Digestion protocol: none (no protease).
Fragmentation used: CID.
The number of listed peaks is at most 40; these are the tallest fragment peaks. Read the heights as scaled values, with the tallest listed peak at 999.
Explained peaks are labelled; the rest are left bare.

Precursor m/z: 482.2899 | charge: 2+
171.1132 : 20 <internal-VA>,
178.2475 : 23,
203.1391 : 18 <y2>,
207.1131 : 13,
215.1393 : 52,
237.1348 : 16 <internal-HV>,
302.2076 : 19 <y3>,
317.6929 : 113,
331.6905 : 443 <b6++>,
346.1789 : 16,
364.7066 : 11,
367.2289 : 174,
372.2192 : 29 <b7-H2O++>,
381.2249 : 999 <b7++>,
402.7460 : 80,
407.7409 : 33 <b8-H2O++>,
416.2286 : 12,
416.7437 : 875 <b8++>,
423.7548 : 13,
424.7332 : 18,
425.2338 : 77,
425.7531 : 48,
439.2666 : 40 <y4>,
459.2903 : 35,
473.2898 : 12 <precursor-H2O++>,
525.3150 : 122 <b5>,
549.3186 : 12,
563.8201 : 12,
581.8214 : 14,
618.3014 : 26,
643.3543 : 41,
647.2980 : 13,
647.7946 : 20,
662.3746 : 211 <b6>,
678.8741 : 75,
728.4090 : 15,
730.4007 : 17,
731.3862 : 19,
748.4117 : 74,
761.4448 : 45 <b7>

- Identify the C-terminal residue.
  Leucine or isoleucine, symbol L/I.

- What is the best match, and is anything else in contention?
  GRTPIHVAI [0.98]

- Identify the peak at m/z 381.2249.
  Peak at m/z 381.2249, assigned b7++: the first 7 residues (GRTPIHV), charge 2+.

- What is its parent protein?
  Rabankyrin-5 (ANKFY1, Q9P2R3), residues 803 to 811.

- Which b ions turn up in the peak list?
  b5, b6, b7 and b8.